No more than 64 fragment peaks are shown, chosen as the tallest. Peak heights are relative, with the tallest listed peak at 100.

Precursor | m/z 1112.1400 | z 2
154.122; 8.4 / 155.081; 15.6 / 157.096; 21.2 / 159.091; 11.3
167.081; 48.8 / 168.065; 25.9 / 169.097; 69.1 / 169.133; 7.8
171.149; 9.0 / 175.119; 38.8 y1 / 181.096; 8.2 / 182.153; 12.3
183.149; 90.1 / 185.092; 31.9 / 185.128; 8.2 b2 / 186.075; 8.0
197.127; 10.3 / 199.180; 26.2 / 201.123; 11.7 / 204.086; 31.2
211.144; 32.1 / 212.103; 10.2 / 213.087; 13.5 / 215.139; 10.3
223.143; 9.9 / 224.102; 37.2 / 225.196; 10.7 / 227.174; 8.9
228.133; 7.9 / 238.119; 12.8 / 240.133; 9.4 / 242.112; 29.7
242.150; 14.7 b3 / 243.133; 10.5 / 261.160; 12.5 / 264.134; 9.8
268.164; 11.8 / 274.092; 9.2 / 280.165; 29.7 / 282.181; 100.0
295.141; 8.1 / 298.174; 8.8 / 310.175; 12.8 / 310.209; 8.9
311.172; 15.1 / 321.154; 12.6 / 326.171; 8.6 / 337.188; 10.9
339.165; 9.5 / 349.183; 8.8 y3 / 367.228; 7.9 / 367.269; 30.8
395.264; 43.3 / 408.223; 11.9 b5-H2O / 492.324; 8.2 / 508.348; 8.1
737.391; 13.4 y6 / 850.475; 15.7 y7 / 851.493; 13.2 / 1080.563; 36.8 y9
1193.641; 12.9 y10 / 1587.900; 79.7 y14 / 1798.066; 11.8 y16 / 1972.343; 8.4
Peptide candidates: {"ALGPSPIPALLITEIFLQSSR": "secure"}
Calculated monoisotopic mass: 2222.2675 Da
Mass error: -0.9 ppm
Bond coverage: 10 of 20
From protein: Solute carrier family 2, facilitated glucose transporter member 5 (SLC2A5, P22732)
Species: Homo sapiens

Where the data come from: The sample derives from Homo sapiens. The study asks whether protein cargo in exosomes stays ubiquitylated, by profiling the proteome and ubiquitylation sites of human urinary exosomes. Exosome proteins were fractionated and analysed as a total proteome. Ubiquitin-remnant peptides were enriched by immunoprecipitation to map ubiquitylation sites and linkage types. Fragment ions were generated by HCD.